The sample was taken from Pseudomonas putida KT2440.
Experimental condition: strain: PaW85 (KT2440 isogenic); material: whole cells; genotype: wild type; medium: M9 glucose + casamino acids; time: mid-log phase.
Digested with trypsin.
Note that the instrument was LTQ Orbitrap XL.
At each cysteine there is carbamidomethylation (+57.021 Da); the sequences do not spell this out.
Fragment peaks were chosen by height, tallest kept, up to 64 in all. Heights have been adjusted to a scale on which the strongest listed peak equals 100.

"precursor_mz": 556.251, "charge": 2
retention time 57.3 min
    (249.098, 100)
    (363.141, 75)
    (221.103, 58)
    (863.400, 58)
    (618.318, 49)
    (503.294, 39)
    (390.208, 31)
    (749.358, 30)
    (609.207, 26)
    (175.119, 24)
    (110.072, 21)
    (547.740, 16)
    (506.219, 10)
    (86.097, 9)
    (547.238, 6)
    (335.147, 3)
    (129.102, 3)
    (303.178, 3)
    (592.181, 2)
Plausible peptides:
1) (pyro)-QHNMDLSQR - 0.99
Modified residues: cyclisation to pyroglutamate on the N-terminus
Elemental formula: C44H70N16O16S
Calculated monoisotopic mass: 1110.4876 Da
Intensity explained: 98%
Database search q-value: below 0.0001
Protein: OmpA/MotB domain-containing protein (yiaD, Q88PS5)
Order taken from the database: Q1-H2
What each peak is:
  86.097 immonium L/I
  110.072 immonium H
  175.119 y1
  221.103 a2
  249.098 b2
  303.178 y2
  335.147 a3
  363.141 b3
  390.208 y3
  503.294 y4
  547.238 parent-H2O(2+)
  547.740 parent-NH3(2+)
  592.181 b5-NH3
  609.207 b5
  618.318 y5
  749.358 y6
  863.400 y7